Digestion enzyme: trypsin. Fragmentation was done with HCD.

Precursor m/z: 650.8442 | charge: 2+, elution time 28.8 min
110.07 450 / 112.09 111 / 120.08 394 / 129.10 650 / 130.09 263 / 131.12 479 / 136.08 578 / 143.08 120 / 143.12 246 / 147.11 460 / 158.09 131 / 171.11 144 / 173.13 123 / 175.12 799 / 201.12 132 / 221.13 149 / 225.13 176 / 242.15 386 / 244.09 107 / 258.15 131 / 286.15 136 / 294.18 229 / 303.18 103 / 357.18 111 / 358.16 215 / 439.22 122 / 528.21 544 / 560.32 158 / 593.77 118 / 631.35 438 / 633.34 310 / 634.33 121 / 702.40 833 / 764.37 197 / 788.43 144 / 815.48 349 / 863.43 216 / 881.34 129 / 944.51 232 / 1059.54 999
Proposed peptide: LQDEIAASQGIR, near certain
Mods: none; Formula: C54H93N17O20; Monoisotopic mass: 1299.6783 Da; Precursor error: -3.4 ppm; Share of listed intensity explained: 42%; Bonds covered: 7 of 11; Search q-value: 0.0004; Measured neutral mass: 1299.674 Da; Residues whose order the peaks leave open: L1-Q2, S8-I11
Peak assignments: 1059.54: y10, 702.40: y7, 175.12: y1, 631.35: y6, 242.15: b2, 815.48: y8, 944.51: y9, 358.16: internal DEI, 225.13: b2-NH3, 560.32: y5, 158.09: y1-NH3, 357.18: b3, 112.09: imm R-NH3